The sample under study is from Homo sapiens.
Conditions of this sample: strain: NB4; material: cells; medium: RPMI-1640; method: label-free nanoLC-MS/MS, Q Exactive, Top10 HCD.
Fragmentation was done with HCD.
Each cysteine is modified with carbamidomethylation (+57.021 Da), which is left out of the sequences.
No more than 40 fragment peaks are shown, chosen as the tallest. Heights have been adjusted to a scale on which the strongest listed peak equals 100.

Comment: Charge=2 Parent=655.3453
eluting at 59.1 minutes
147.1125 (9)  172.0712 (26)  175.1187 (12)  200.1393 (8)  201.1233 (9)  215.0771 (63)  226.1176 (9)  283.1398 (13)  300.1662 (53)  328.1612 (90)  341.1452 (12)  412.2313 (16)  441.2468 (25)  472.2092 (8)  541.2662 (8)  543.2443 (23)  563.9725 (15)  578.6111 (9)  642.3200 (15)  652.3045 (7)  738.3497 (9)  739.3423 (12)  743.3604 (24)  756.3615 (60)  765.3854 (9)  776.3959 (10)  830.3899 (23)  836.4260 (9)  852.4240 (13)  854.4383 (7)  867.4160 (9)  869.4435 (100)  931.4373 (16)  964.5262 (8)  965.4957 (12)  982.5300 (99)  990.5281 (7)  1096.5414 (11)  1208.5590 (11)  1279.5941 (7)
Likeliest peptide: (carb)-GNILLNTEGHAK
Confidence: 99%
Calculated monoisotopic mass: 1308.6786 Da | Share of listed intensity explained: 68% | Bond coverage: 7 of 11 | Observed mass: 1308.676 Da
Marked peaks: 147.1125 (y1) | 200.1393 (y2-H2O) | 201.1233 (y2-NH3) | 215.0771 (b2) | 300.1662 (a3) | 328.1612 (b3) | 412.2313 (y4) | 441.2468 (b4) | 642.3200 (y6) | 738.3497 (y7-H2O) | 739.3423 (y7-NH3) | 756.3615 (y7) | 852.4240 (y8-NH3) | 869.4435 (y8) | 964.5262 (y9-H2O) | 965.4957 (y9-NH3) | 982.5300 (y9)